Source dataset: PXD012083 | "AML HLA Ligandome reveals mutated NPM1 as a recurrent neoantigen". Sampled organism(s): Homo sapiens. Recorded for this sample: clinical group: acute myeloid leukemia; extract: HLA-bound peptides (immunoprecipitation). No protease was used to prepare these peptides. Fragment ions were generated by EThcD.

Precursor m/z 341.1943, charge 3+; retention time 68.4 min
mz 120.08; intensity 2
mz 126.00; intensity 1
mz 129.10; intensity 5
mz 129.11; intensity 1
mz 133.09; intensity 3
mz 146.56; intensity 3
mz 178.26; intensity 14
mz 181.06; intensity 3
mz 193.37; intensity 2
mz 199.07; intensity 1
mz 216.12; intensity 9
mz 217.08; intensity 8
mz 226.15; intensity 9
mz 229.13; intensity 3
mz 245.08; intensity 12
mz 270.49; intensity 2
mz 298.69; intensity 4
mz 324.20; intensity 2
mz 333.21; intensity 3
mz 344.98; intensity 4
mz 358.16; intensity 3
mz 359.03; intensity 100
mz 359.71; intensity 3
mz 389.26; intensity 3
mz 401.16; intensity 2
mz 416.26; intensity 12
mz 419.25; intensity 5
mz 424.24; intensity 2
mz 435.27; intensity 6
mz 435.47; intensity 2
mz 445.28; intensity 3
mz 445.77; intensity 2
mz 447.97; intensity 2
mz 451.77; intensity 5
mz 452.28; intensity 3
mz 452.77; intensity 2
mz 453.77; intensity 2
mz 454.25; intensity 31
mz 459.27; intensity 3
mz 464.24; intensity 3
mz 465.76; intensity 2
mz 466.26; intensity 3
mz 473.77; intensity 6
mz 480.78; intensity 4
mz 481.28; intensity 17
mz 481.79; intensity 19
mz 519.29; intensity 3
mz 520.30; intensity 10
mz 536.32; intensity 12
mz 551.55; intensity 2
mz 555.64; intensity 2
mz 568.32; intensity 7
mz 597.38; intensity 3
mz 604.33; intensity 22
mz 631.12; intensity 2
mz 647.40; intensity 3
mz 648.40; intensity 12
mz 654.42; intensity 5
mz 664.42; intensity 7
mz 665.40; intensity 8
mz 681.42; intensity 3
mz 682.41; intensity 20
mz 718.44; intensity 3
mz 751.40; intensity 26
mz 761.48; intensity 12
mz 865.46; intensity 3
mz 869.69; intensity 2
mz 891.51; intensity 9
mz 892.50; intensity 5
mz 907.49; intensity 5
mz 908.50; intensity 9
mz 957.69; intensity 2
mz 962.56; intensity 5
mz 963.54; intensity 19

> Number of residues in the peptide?
A total of 8 residues.

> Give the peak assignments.
435.27: y3 +FRL
536.32: y4 +T
664.42: y5 +K
389.26: y6++ +L
453.77: y7++ +E
419.25: z3 +FRL
520.30: z4 +T
648.40: z5 +K
761.48: z6 +L
445.77: z7++ +E
245.08: b2 +DE
358.16: b3 +L
604.33: c5
751.40: c6 +F
907.49: c7 +R
454.25: c7++
519.29: y4-NH3
324.20: y5-NH3++
217.08: a2
120.08: immonium F

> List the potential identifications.
  DELKTFRL | 0.99